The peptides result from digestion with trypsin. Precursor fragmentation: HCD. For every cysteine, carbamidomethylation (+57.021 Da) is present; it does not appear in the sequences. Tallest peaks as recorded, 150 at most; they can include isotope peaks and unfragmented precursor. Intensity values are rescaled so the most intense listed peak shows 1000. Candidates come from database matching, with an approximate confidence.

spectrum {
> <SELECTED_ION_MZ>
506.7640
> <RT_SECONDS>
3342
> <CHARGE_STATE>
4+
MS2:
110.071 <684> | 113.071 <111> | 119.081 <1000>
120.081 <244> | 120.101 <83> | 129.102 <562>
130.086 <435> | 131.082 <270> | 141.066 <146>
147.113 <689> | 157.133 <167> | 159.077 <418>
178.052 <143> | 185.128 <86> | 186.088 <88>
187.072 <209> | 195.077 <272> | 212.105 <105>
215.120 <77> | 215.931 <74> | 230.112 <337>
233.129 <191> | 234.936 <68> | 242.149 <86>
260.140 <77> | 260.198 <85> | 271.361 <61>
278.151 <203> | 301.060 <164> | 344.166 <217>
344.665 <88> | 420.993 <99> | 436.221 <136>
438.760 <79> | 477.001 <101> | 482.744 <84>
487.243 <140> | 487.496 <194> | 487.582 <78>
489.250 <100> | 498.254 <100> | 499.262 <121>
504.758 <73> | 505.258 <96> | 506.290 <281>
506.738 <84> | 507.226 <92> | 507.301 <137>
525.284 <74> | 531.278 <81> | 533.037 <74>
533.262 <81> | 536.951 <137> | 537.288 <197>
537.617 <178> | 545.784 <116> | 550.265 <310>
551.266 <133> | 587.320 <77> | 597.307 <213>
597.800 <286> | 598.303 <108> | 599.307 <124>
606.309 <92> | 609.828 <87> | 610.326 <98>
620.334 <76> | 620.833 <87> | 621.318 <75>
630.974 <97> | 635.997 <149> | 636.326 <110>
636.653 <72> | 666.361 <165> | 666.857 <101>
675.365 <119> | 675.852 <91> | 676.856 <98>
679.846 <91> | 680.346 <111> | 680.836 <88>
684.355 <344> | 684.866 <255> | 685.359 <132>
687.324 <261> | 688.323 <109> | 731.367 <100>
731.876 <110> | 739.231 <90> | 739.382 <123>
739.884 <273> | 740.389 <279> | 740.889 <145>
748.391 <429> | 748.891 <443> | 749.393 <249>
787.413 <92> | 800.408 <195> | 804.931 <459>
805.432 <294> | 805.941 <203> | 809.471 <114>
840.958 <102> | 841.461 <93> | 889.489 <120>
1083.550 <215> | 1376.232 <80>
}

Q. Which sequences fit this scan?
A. TQDALQQRPSVLHNTGMK, very high, 99%

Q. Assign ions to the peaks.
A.
imm(H): 110.07
y1-H2O: 129.10
y1-NH3: 130.09
y1: 147.11
b2-H2O: 212.11
b2: 230.11
y2-H2O: 260.14
y2: 278.15
y6^2: 344.17
y6^2 iso1: 344.67
y4: 436.22
y13^3: 499.26
y14^3: 536.95
y14^3 iso1: 537.29
y5: 550.27
y5 iso1: 551.27
y11^2: 620.33
y11^2 iso1: 620.83
y12-H2O^2: 675.37
y12-NH3^2: 675.85
y12^2: 684.36
y6: 687.32
y6 iso1: 688.32
y13-H2O^2: 739.38
y13-NH3^2: 739.88
y13-NH3^2 iso1: 740.39
y13-NH3^2 iso2: 740.89
y13^2: 748.39
y13^2 iso1: 748.89
y13^2 iso2: 749.39
y7: 800.41
y14^2: 804.93
y14^2 iso1: 805.43
y14^2 iso2: 805.94
y10: 1083.55

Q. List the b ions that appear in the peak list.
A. b2.

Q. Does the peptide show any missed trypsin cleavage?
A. No missed sites.

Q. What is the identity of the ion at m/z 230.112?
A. That peak, m/z 230.112, is b2: the first 2 residues (TQ), charge 1+.